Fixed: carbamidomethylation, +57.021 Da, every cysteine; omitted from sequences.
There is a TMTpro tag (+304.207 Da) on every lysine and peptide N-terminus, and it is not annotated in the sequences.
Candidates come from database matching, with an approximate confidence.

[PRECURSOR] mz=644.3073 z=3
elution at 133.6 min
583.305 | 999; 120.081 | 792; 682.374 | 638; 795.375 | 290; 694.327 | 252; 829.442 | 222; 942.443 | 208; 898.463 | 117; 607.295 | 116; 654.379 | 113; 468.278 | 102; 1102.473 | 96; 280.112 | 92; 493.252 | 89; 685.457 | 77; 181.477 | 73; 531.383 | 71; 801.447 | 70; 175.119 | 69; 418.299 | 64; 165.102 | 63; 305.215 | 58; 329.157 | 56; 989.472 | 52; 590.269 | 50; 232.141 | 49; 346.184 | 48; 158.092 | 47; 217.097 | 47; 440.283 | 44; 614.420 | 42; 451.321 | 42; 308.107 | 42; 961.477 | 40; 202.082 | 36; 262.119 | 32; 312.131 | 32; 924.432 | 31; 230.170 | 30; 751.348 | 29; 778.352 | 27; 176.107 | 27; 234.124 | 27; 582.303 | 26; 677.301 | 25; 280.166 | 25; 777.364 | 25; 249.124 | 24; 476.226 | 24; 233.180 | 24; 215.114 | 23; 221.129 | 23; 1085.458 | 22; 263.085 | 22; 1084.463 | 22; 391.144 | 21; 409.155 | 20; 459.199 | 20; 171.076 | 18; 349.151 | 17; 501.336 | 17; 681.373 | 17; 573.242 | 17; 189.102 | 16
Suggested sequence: YDVFCFTSNFNGR
Confidence: 99%
Modifications: only the fixed ones | Chemical formula: C81[13C]7H124N20[15N]2O25S | Mass error: -0.2 ppm | Bond coverage: 12 of 12 | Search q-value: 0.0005 | Residues the ladder does not order: none
Peak labels:
583.305 | 999 [b2]; 120.081 | 792 [Imm-F]; 682.374 | 638 [b3]; 795.375 | 290 [y7]; 694.327 | 252 [y6]; 829.442 | 222 [b4]; 942.443 | 208 [y8]; 898.463 | 117 [?]; 607.295 | 116 [y5]; 654.379 | 113 [a3]; 468.278 | 102 [b1]; 1102.473 | 96 [y9]; 280.112 | 92 [internal-FC-CO]; 493.252 | 89 [y4]; 685.457 | 77 [?]; 181.477 | 73 [?]; 531.383 | 71 [?]; 801.447 | 70 [a4]; 175.119 | 69 [y1]; 418.299 | 64 [?]; 165.102 | 63 [?]; 305.215 | 58 [cleaved tag]; 329.157 | 56 [y3-NH3]; 989.472 | 52 [b5]; 590.269 | 50 [y5-NH3]; 232.141 | 49 [y2]; 346.184 | 48 [y3]; 158.092 | 47 [y1-NH3]; 217.097 | 47 [?]; 440.283 | 44 [a1]; 614.420 | 42 [?]; 451.321 | 42 [?]; 308.107 | 42 [internal-FC]; 961.477 | 40 [a5]; 202.082 | 36 [internal-SN]; 262.119 | 32 [internal-NF]; 312.131 | 32 [?]; 924.432 | 31 [y8-H2O]; 230.170 | 30 [?]; 751.348 | 29 [?]; 778.352 | 27 [y7-NH3]; 176.107 | 27 [?]; 234.124 | 27 [internal-NF-CO]; 582.303 | 26 [?]; 677.301 | 25 [y6-NH3]; 280.166 | 25 [?]; 777.364 | 25 [y7-H2O]; 249.124 | 24 [internal-FT]; 476.226 | 24 [y4-NH3]; 233.180 | 24 [?]; 215.114 | 23 [y2-NH3]; 221.129 | 23 [internal-FT-CO]; 1085.458 | 22 [y9-H2O 13C]; 263.085 | 22 [?]; 1084.463 | 22 [y9-H2O]; 391.144 | 21 [internal-CFT-H2O]; 409.155 | 20 [internal-CFT]; 459.199 | 20 [?]; 171.076 | 18 [?]; 349.151 | 17 [internal-SNF]; 501.336 | 17 [?]; 681.373 | 17 [?]; 573.242 | 17 [?]; 189.102 | 16 [?]

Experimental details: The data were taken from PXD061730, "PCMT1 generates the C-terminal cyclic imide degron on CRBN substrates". Organisms in this study: Homo sapiens and Mus musculus. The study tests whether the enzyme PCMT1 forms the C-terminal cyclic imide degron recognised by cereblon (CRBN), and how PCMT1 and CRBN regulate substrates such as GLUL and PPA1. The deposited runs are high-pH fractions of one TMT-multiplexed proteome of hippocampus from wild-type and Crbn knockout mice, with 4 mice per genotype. Sample details: run type: fraction series; material: hippocampus; tmt channels: wild type and Crbn knockout mice (4 each); fraction: 4. The peptides come from proteins digested with trypsin. How were the spectra acquired? On Orbitrap Eclipse, using HCD.